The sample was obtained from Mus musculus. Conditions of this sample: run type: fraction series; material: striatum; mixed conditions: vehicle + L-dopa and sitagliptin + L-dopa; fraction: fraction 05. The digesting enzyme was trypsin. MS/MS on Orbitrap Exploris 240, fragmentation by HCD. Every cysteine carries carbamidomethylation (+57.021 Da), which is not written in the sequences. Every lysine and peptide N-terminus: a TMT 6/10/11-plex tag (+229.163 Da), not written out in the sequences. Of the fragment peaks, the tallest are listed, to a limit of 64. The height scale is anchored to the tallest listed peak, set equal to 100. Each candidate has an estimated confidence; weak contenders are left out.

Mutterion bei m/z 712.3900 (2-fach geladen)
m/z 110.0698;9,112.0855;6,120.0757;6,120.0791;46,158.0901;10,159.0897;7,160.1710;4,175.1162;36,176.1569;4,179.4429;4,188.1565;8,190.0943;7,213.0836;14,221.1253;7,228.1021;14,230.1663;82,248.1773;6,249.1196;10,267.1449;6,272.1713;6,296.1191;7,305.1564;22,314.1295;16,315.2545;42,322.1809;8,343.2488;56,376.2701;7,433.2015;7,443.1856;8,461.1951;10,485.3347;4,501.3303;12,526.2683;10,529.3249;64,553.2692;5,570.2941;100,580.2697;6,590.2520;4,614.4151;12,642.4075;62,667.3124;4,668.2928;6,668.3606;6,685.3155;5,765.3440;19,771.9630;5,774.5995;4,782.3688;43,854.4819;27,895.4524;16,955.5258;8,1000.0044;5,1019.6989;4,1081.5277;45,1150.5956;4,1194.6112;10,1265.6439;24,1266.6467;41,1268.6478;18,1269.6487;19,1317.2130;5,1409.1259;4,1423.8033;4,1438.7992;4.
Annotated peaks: y1 +R (175.1162); y2 +F (322.1809); y4 +TF (570.2941); y5 +D (685.3155); y6 +P (782.3688); y7 +I (895.4524); y8 +W (1081.5277); b1 +I (343.2488); b2 +W (529.3249); b3 +I (642.4075); b5 +PD (854.4819); b6 +T (955.5258); y1-NH3 (158.0901); y2-NH3 (305.1564); y4-NH3 (553.2692); y5-H2O (667.3124); y5-NH3 (668.2928); y6-NH3 (765.3440); a1 (315.2545); a2 (501.3303); a3 (614.4151); internal-PD (213.0836); internal-TF-CO (221.1253); internal-TF (249.1196); internal-PDT-H2O (296.1191); internal-PDT (314.1295); internal-PDTF (461.1951); R-NH3 immonium (112.0855); F immonium (120.0791); W immonium (159.0897); whole tag (230.1663)
Call: IWIPDTFFR
Probability: 50%
Competing matches: LWIPDTFFR (prob. 50%)
Neutral mass: 1422.765 Da